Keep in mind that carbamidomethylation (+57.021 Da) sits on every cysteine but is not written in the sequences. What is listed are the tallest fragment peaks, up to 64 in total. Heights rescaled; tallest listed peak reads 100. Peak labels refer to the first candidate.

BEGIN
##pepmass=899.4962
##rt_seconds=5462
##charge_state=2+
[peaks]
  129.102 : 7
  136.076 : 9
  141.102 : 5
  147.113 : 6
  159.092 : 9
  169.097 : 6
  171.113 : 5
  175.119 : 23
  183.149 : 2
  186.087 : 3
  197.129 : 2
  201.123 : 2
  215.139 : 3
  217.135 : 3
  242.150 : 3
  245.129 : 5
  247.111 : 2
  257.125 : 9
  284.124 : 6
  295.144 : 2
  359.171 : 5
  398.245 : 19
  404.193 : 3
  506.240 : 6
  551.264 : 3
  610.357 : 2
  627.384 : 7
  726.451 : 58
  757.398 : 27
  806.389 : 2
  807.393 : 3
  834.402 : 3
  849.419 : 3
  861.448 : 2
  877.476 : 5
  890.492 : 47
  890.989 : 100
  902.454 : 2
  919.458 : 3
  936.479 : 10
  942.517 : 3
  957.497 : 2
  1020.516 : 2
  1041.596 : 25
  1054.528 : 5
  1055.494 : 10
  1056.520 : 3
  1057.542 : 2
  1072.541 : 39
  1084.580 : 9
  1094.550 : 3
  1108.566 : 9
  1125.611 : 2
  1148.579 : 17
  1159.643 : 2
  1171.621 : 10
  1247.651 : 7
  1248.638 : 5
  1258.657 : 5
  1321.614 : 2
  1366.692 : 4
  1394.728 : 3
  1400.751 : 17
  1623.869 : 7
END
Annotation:
y1: 175.119
internal VP: 197.129
internal VT: 201.123
internal PF-CO: 217.135
b2: 242.150
internal PF: 245.129
b3: 398.245
y5-NH3: 610.357
y5: 627.384
y6: 726.451
b6: 757.398
prec-H2O++: 890.492
prec-NH3++: 890.989
y8: 942.517
y9: 1041.596
b9-H2O: 1054.528
b9: 1072.541
b10: 1171.621
y12: 1400.751
b14: 1623.869
Ranking:
#1 QLRPFDVTDVPLLER - 0.99
Elemental formula: C81H132N22O24; Calculated mass: 1796.9785 Da; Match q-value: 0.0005; Precursor neutral mass: 1796.978 Da; Residues the ladder does not order: Q1-L2, P4-D6, T8-D9, P11-E14

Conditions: The material is from Methylocystis hydrogenophila. Experimental condition: strain: SC2; material: cells. The protease used was trypsin. The instrument in this experiment was Q Exactive.